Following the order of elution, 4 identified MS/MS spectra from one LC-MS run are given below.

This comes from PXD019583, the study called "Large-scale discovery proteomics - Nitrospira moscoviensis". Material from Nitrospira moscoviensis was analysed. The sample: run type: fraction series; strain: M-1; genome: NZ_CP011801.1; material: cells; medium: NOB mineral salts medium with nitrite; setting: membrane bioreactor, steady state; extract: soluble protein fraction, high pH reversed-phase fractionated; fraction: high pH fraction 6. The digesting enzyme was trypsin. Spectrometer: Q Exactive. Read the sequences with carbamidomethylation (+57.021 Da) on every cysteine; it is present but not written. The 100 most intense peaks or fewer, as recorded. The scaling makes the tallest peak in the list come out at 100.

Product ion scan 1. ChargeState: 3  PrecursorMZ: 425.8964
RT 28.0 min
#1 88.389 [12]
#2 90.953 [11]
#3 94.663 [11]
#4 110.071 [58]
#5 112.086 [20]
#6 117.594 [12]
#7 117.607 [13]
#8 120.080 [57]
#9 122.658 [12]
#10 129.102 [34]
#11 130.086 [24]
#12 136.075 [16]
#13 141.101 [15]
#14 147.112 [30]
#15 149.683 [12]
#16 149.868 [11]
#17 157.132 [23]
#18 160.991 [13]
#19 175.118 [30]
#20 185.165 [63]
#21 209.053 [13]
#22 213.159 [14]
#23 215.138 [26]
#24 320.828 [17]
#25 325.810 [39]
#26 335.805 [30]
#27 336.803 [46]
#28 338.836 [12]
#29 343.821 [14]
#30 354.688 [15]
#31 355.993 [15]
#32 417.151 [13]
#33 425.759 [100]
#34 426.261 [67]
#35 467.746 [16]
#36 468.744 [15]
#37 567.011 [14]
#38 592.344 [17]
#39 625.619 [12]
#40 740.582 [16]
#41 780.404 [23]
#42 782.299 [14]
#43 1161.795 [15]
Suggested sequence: VLEGPGMGLM[Oxidation]KK
Confidence: 0.85
Calculated monoisotopic mass: 1274.6727 Da | Precursor error: -4.1 ppm | Organism: Nitrospira moscoviensis
Peak labels: 129.10 y(1)-H2O | 130.09 y(1)-NH3 | 147.11 y(1) | 185.17 a(2) | 213.16 b(2) | 467.75 y(9)++ | 592.34 y(5) | 780.40 y(7)

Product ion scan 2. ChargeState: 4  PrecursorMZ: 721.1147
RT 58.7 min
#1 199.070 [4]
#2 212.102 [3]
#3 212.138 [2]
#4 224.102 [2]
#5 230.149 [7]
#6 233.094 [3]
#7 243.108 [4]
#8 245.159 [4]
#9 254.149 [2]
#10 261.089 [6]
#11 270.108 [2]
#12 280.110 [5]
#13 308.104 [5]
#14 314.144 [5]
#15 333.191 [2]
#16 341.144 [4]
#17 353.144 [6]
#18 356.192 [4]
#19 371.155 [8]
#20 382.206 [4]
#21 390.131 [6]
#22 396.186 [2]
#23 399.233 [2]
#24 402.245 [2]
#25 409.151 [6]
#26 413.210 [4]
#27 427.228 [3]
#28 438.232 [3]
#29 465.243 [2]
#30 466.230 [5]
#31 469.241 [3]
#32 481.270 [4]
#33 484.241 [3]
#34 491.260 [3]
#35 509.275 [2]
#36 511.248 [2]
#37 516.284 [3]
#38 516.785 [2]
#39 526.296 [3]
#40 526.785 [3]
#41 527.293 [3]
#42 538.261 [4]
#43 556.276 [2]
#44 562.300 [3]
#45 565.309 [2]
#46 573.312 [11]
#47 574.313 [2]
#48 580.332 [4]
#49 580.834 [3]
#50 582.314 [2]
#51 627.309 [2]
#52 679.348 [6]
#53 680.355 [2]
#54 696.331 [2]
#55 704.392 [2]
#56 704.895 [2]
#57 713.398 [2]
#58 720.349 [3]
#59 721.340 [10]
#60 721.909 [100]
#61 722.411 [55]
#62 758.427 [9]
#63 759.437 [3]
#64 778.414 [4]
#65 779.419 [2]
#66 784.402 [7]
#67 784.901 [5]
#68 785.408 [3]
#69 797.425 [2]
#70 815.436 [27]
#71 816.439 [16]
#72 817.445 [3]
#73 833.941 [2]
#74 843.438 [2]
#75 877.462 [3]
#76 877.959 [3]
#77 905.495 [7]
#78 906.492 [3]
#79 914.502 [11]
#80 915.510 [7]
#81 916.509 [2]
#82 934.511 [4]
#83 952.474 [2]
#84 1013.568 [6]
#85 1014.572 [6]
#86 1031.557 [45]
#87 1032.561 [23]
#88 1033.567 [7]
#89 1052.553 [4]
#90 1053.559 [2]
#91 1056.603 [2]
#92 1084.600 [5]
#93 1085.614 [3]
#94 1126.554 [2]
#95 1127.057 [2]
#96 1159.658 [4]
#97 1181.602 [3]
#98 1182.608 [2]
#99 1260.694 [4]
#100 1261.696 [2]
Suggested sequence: ESATIKPNESASVCFTKPGVVNYNLR
Confidence: 0.99
Calculated monoisotopic mass: 2880.4440 Da | Precursor error: -5.0 ppm | Organism: Nitrospira moscoviensis
Peak labels: 199.07 b(2)-H2O | 254.15 int(PGV) | 270.11 b(3)-H2O | 341.14 int(PNE) | 371.16 b(4)-H2O | 402.25 y(3) | 409.15 int(CFT) | 469.24 int(KPNE) | 484.24 b(5)-H2O | 516.28 y(9)++ | 516.79 y(9)++ isotope | 556.28 b(11)-NH3++ | 565.31 y(4) | 580.33 y(10)++ | 580.83 y(10)++ isotope | 679.35 y(5) | 680.36 y(5) isotope | 704.39 y(12)++ | 704.90 y(12)++ isotope | 778.41 y(6) | 779.42 y(6) isotope | 784.40 y(13)++ | 784.90 y(13)++ isotope | 785.41 y(13)++ 2nd isotope | 833.94 y(14)++ | 877.46 y(15)++ | 877.96 y(15)++ isotope | 934.51 y(8) | 952.47 b(9)-H2O | 1031.56 y(9) | 1032.56 y(9) isotope | 1033.57 y(9) 2nd isotope | 1126.55 y(20)++ | 1127.06 y(20)++ isotope | 1159.66 y(10) | 1181.60 y(21)-H2O++ | 1260.69 y(11) | 1261.70 y(11) isotope
Likely interfering peptide: LGGQAVVPGVAGTWK, 2+, precursor 720.40. Ions: 333.19 y(2) | 356.19 b(4) | 427.23 b(5) | 491.26 y(4) | 526.30 b(6) | 562.30 y(5) | 815.44 y(8) | 914.50 y(9)

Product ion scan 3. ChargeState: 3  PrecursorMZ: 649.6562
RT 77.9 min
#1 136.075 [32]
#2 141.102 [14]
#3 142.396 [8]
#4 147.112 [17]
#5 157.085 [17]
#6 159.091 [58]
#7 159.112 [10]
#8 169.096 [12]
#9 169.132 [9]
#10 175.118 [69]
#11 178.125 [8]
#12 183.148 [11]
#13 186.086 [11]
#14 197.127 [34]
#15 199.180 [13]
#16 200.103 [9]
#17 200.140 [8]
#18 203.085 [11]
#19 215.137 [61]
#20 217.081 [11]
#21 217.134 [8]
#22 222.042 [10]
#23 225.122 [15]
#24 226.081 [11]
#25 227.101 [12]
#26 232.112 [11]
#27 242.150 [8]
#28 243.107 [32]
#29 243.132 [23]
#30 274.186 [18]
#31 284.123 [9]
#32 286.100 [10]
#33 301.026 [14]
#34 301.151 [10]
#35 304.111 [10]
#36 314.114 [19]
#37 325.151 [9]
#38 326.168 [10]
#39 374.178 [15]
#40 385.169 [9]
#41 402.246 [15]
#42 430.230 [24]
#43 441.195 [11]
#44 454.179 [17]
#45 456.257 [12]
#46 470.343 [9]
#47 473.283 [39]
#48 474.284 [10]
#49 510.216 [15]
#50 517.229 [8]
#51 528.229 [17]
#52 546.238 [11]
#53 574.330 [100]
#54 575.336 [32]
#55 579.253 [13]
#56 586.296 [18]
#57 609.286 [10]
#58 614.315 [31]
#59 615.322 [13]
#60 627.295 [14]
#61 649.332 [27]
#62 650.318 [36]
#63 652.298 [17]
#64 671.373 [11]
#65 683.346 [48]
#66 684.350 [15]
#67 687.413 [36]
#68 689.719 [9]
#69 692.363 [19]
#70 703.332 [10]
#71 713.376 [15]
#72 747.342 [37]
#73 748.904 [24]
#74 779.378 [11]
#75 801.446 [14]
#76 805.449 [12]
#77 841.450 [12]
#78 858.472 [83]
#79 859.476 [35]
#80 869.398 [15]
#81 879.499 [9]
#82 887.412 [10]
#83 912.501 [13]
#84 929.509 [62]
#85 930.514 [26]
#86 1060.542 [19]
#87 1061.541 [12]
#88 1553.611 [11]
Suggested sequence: ELTDSVNQMAGNLTAQVR
Confidence: 0.99
Calculated monoisotopic mass: 1945.9527 Da | Precursor error: -3.1 ppm | Organism: Nitrospira moscoviensis
Peak labels: 175.12 y(1) | 200.10 int(AQ) | 203.09 int(MA) | 215.14 a(2) | 217.08 int(TD) | 225.12 b(2)-H2O | 243.11 int(NQ) | 243.13 b(2) | 274.19 y(2) | 286.10 int(TDS-H2O) | 301.15 int(SVN) | 304.11 int(TDS) | 326.17 b(3)-H2O | 402.25 y(3) | 441.20 b(4)-H2O | 456.26 y(4)-NH3 | 473.28 y(4) | 474.28 y(4) isotope | 528.23 b(5)-H2O | 546.24 b(5) | 574.33 y(5) | 575.34 y(5) isotope | 586.30 y(11)-NH3++ | 627.30 b(6)-H2O | 687.41 y(6) | 692.36 y(13)-H2O++ | 801.45 y(7) | 841.45 y(8)-NH3 | 858.47 y(8) | 859.48 y(8) isotope | 869.40 b(8)-H2O | 887.41 b(8) | 912.50 y(9)-NH3 | 929.51 y(9) | 930.51 y(9) isotope | 1060.54 y(10) | 1061.54 y(10) isotope

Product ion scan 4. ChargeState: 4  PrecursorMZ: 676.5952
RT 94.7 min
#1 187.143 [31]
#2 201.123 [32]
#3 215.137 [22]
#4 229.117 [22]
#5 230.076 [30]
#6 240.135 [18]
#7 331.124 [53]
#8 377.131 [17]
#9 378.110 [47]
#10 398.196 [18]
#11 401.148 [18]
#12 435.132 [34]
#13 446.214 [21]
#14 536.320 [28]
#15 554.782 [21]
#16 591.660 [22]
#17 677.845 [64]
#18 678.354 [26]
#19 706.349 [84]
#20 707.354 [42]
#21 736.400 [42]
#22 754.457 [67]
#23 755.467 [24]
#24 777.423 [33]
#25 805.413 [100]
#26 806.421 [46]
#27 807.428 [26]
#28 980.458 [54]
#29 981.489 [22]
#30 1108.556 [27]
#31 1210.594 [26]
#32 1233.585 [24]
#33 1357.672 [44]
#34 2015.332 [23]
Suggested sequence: DRYSLAVVTNDIFTKEDAEFLTR
Confidence: 0.90
Calculated monoisotopic mass: 2702.3552 Da | Precursor error: -1.3 ppm | Organism: Nitrospira moscoviensis
Peak labels: 331.12 int(TND) | 536.32 y(4) | 554.78 y(9)++ | 678.35 a(6) | 706.35 b(6) | 707.35 b(6) isotope | 736.40 y(6) | 777.42 a(7) | 805.41 b(7) | 806.42 b(7) isotope | 807.43 b(7) 2nd isotope | 980.46 y(8) | 1108.56 y(9)